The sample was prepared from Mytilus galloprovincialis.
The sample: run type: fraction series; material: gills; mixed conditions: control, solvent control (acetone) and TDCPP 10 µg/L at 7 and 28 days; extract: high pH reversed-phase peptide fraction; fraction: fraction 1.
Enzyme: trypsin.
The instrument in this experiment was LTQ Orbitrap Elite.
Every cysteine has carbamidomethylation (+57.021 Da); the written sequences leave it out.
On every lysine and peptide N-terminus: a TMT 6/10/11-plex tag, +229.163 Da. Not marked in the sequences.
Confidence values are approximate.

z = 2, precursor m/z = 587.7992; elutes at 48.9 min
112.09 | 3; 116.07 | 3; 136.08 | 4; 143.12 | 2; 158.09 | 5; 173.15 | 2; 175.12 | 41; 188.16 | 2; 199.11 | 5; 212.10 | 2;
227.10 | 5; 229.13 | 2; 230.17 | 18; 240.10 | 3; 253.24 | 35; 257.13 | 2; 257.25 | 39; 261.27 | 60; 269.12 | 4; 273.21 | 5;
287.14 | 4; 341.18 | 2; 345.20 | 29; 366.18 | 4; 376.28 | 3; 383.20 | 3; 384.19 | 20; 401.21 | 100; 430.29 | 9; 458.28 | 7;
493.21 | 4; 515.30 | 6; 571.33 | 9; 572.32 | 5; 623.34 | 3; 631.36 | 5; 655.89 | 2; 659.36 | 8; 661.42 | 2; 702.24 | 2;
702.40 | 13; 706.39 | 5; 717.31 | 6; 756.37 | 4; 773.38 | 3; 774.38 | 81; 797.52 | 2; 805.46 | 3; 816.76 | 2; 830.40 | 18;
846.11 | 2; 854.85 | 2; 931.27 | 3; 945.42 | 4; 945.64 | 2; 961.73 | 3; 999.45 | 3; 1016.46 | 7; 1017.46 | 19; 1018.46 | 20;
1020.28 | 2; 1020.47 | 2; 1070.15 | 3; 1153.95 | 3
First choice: DIGGSDPER
Reliability: very strong
Modifications: only the fixed ones | Elemental formula: C45[13C]4H80N13[15N]O19 | Explained intensity: 56% | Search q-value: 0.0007 | Residues whose order the peaks leave open: P7-E8
Assigned peaks: 175.12 y_1 +R, 401.21 y_3 +PE, 717.31 y_7, 830.40 y_8 +I, 345.20 b_1 +D, 458.28 b_2 +I, 515.30 b_3 +G, 572.32 b_4 +G, 659.36 b_5 +S, 774.38 b_6 +D, 158.09 y_1-17, 287.14 y_2-17, 383.20 y_3-18, 384.19 y_3-17, 756.37 b_6-18, 430.29 a_2, 631.36 a_5, 199.11 int. PE-28, 227.10 int. PE, 112.09 R-17 immonium, 230.17 intact tag